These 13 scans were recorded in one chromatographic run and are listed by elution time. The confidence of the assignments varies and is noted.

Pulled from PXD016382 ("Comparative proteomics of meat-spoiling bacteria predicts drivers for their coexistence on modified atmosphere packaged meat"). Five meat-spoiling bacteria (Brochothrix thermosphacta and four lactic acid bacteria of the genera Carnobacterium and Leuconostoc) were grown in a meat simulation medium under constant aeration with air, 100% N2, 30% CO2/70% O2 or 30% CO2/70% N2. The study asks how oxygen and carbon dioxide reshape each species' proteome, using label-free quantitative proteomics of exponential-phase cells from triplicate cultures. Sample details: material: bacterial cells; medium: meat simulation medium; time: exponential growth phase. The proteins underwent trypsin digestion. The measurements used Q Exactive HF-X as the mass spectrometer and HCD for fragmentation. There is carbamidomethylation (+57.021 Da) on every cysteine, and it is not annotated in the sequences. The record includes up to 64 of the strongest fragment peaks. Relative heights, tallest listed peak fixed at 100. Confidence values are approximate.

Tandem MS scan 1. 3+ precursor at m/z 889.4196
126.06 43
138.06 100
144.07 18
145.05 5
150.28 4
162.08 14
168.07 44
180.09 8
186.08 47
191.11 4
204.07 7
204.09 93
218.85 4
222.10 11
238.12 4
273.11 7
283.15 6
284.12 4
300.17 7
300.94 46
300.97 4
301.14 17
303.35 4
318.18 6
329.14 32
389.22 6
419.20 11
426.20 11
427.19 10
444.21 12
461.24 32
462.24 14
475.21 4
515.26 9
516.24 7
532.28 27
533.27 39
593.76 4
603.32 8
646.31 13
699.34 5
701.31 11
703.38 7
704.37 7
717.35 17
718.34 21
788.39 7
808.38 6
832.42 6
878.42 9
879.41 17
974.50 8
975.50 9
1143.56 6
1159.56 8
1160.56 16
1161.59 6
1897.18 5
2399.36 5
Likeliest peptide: no confident match

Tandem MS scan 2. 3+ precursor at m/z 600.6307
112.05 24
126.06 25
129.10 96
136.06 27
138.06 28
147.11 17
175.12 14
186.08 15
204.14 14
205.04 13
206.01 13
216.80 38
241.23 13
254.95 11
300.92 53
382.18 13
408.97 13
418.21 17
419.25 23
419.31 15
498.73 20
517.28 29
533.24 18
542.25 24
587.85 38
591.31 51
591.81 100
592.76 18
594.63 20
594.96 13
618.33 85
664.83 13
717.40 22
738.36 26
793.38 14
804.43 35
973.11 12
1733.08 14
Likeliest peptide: SKEQHEQESVTVQDR
Assignment confidence: 0.90
Next best: none
Chemical formula: C72H118N24O30 | Calculated monoisotopic mass: 1798.8446 Da | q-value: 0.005 | Source protein: Stress response regulator gls24 homolog (CKN69_00645, A0A2R7ZY87) | Protein positions: 127-141 | Order not shown by the fragments: S1-E8, Q13-D14
Peak labels: 618.33 y5; 804.43 y7; 517.28 y4; 542.25 b9(2+); 717.40 y6; 498.73 b8(2+); 594.63 parent-H2O(3+); 533.24 b9-H2O(2+); 418.21 y3; 175.12 y1; 594.96 parent-NH3(3+)

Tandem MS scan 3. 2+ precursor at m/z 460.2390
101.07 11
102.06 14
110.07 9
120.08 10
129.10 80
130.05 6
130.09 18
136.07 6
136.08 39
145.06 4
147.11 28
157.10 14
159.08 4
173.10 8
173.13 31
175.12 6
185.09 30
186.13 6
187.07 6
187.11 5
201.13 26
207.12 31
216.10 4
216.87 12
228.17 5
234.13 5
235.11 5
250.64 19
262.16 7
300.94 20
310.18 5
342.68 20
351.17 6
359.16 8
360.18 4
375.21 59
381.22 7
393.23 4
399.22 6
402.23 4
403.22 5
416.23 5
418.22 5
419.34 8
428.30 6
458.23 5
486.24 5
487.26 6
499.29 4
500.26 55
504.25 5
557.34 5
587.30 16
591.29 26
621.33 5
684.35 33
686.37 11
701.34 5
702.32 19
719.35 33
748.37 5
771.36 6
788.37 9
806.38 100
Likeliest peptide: ISQSEPMK
Assignment confidence: 0.99
Next best: none
Chemical formula: C38H66N10O14S | Calculated monoisotopic mass: 918.4481 Da | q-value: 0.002 | Source protein: Protease HtpX homolog (htpX, A0A2R7ZVQ0) | Protein positions: 250-257 | Order not shown by the fragments: P6-M7
Peak labels: 806.38 y7; 129.10 y1-H2O; 375.21 y3; 719.35 y6; 173.13 a2; 147.11 y1; 201.13 b2; 591.29 y5; 702.32 y6-NH3; 130.09 y1-NH3; 102.06 Imm-E; 101.07 Imm-Q; 788.37 y7-H2O; 351.17 y6-H2O(2+); 701.34 y6-H2O; 504.25 y4; 486.24 y4-H2O

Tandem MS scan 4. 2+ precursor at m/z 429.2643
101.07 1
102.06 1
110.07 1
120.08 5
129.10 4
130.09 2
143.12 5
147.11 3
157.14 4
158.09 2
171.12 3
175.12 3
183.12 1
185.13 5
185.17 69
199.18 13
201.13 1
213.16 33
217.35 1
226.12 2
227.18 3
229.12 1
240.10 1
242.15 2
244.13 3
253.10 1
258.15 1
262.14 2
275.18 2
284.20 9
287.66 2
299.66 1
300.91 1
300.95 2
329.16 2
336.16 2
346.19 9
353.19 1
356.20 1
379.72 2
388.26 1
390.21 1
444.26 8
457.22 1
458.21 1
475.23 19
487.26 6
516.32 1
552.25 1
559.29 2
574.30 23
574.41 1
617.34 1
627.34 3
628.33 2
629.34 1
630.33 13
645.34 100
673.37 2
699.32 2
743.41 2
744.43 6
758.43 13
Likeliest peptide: IVEQLQK
Assignment confidence: 0.65
Next best: LVEQIQK [0.30]
Leucine and isoleucine cannot be told apart here.
Peak labels for the first candidate: 185.17 a2; 213.16 b2; 744.43 y6; 129.10 y1-H2O; 147.11 y1; 275.18 y2; 130.09 y1-NH3; 388.26 y3; 101.07 Imm-Q; 258.15 y2-NH3; 516.32 y4; 102.06 Imm-E

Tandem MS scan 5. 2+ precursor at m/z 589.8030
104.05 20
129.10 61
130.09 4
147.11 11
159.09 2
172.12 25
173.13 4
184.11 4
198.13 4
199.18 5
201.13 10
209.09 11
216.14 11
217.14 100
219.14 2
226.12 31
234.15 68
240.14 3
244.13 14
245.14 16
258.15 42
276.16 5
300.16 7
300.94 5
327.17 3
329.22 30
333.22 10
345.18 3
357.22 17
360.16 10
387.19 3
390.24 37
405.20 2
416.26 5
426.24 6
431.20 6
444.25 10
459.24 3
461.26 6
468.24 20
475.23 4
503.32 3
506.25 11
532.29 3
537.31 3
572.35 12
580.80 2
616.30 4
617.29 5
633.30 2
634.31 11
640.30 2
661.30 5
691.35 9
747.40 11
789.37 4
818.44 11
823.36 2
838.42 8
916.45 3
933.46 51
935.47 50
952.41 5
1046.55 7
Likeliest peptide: DKPFTEWQK
Assignment confidence: 0.95
Next best: none
Chemical formula: C55H79N13O16 | Calculated monoisotopic mass: 1177.5768 Da | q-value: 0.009 | Source protein: DNA-directed RNA polymerase subunit beta' (rpoC, A0A2R7ZTM7) | Protein positions: 546-554 | Order not shown by the fragments: T5-E6, W7-Q8
Peak labels: 129.10 y1-H2O; 935.47 y7; 258.15 y2-NH3; 226.12 b2-H2O; 468.24 y7(2+); 244.13 b2; 216.14 a2; 147.11 y1; 691.35 y5; 838.42 y6; 1046.55 y8-NH3; 461.26 y3; 661.30 int PFTEW; 130.09 y1-NH3; 475.23 int PFTE; 789.37 int PFTEWQ; 459.24 y7-H2O(2+); 532.29 y8(2+); 159.09 Imm-W; 580.80 parent-H2O(2+)
Another precursor seems to contribute: MIDAIQTEEK, charge 2, m/z 589.30; its peaks: 245.14 b2; 276.16 y2; 360.16 b3; 405.20 y3; 431.20 b4; 506.25 y4; 634.31 y5; 747.40 y6; 818.44 y7; 933.46 y8

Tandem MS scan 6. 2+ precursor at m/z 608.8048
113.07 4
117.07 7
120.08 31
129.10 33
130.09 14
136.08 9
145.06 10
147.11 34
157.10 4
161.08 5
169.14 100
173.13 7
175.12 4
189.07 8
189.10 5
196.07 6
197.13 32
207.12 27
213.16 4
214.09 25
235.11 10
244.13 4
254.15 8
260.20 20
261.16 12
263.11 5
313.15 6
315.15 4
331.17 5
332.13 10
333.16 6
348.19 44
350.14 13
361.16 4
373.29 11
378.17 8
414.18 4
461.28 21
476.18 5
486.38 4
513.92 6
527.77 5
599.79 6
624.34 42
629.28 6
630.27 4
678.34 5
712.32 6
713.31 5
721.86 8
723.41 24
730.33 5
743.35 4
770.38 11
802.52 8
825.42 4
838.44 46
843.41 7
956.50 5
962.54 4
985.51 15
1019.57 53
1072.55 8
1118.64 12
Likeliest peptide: DFSVYSGSNIK
Assignment confidence: 0.80
Next best: none
Peak labels: 147.11 y1; 129.10 y1-H2O; 120.08 Imm-F; 461.28 y4; 260.20 y2; 130.09 y1-NH3; 350.14 b3; 235.11 a2; 332.13 b3-H2O; 136.08 Imm-Y; 263.11 b2

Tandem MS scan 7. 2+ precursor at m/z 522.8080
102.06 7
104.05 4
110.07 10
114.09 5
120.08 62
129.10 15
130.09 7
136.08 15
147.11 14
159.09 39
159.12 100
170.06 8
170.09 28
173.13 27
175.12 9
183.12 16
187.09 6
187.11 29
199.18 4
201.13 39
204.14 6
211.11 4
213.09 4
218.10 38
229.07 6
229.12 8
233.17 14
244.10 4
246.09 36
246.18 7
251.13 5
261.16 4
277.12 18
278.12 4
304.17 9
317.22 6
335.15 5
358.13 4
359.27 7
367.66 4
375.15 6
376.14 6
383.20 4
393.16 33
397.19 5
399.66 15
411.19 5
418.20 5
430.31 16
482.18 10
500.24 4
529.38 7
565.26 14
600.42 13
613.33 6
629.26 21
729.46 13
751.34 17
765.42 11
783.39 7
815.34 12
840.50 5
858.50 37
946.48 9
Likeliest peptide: IAVIDTGIDK
Assignment confidence: 0.30
Next best: none
Peak labels: 147.11 y1; 130.09 y1-NH3

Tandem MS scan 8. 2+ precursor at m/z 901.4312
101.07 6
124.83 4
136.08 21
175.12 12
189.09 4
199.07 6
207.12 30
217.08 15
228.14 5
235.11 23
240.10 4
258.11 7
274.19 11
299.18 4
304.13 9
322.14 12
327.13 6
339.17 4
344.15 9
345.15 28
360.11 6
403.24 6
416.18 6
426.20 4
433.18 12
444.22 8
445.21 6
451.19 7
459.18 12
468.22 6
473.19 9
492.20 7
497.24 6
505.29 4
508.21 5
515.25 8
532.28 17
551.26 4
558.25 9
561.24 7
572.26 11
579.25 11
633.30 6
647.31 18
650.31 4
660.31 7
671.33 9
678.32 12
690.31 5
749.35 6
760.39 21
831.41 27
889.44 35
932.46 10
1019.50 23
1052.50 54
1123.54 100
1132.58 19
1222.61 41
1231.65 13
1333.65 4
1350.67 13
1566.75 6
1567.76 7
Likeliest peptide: unknown

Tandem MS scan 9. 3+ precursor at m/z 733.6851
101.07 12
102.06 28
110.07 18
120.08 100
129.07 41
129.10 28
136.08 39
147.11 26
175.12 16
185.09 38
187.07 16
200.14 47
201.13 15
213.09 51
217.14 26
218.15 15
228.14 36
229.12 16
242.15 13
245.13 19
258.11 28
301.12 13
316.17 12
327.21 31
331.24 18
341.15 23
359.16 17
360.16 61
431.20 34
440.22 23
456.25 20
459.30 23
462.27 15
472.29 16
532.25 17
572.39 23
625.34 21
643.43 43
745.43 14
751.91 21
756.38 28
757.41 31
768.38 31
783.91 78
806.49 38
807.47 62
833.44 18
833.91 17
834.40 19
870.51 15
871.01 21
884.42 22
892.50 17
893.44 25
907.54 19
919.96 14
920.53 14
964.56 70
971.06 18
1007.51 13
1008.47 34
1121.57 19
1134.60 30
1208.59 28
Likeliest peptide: unassigned

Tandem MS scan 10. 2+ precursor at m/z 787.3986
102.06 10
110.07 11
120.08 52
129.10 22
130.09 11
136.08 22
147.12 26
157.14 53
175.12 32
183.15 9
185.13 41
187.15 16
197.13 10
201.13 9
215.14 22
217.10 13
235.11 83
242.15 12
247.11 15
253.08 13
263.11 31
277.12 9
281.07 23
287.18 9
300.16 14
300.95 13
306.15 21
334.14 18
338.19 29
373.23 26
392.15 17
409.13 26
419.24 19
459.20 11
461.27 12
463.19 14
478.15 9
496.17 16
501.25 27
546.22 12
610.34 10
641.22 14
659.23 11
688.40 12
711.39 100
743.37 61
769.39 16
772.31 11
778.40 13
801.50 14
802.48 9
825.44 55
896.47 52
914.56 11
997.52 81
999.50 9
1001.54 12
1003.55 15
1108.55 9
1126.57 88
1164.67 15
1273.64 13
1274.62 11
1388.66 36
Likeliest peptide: none found

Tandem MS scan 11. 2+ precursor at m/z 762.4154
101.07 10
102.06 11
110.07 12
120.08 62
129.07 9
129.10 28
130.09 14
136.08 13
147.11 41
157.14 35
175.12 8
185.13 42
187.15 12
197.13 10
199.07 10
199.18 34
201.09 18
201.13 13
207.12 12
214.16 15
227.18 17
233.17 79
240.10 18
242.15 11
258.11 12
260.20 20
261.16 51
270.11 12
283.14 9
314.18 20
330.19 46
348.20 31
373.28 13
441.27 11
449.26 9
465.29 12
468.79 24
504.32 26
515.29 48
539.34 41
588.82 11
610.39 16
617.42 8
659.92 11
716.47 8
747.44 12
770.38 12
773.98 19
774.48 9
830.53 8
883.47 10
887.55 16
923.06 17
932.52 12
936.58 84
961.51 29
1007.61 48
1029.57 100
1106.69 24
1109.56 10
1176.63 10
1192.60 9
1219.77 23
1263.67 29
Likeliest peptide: FISFPGQGTSIEIK
Assignment confidence: 0.90
Next best: none
Chemical formula: C71H110N16O21 | Calculated monoisotopic mass: 1522.8031 Da | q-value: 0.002 | Order not shown by the fragments: F1-I2, G6-E12
Peak labels: 1029.57 y10; 233.17 a2; 120.08 Imm-F; 261.16 b2; 515.29 y10(2+); 330.19 b3-H2O; 147.11 y1; 348.20 b3; 1263.67 y12; 129.10 y1-H2O; 260.20 y2; 130.09 y1-NH3; 932.52 y9; 102.06 Imm-E; 588.82 y11(2+); 101.07 Imm-Q; 283.14 int PGQ
Another precursor seems to contribute: LAEQANLDLVLVAPTAKPPVAR, charge 3, m/z 762.79; its peaks: 175.12 y1; 185.13 b2; 314.18 b3; 539.34 y5; 936.58 y9; 1007.61 y10; 1106.69 y11; 1219.77 y12

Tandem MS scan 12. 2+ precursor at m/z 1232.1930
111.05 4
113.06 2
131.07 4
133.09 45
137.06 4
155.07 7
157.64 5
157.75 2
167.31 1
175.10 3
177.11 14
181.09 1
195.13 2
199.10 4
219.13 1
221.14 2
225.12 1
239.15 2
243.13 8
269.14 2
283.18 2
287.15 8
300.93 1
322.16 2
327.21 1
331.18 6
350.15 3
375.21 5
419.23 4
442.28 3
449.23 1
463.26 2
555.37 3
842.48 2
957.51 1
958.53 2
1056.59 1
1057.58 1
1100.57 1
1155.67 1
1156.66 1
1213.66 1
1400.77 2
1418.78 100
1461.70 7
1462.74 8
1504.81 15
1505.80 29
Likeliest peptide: unknown

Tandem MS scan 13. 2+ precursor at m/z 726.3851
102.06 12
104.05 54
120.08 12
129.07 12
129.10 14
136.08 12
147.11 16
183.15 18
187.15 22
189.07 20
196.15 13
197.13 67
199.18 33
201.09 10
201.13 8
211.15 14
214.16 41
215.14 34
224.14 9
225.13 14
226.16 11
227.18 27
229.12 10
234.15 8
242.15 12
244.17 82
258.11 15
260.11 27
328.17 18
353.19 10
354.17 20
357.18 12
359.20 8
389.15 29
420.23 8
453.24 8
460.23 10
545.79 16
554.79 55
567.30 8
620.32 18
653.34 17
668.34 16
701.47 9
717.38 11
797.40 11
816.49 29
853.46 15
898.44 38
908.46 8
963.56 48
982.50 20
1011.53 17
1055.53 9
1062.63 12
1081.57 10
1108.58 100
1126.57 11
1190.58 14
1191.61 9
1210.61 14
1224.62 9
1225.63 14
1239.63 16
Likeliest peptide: no confident match